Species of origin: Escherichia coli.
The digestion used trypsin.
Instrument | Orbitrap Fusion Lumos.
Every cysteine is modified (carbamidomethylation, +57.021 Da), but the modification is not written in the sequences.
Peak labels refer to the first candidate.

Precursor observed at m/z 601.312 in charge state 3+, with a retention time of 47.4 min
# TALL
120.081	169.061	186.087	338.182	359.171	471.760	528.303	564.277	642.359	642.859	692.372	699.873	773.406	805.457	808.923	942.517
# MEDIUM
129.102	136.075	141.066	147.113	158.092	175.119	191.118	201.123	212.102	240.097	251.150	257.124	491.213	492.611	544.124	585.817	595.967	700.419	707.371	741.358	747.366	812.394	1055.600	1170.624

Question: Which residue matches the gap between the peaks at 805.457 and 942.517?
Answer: The observed gap, 137.060, agrees with the residue mass of histidine (H), 137.059.

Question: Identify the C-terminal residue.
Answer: That is arginine (R).

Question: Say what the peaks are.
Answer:
120.081 → immonium F
136.075 → immonium Y
158.092 → a2
169.061 → b2-NH3
175.119 → y1
186.087 → b2
240.097 → b3-NH3
251.150 → internal-LH
257.124 → b3
338.182 → y2
471.760 → y7²⁺
491.213 → internal-FDID
528.303 → y8²⁺
564.277 → y4
585.817 → y9²⁺
642.359 → y10²⁺
642.859 → y10²⁺ isotope
692.372 → y5
699.873 → y11²⁺
773.406 → y12²⁺
805.457 → y6
808.923 → y13²⁺
942.517 → y7
1055.600 → y8
1170.624 → y9

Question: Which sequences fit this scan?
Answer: ANAFDIDLHIKPEYR, confident

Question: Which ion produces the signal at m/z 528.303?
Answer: m/z 528.303 corresponds to y8²⁺, i.e. the last 8 residues (LHIKPEYR), charge 2+.

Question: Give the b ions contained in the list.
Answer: b2 and b3.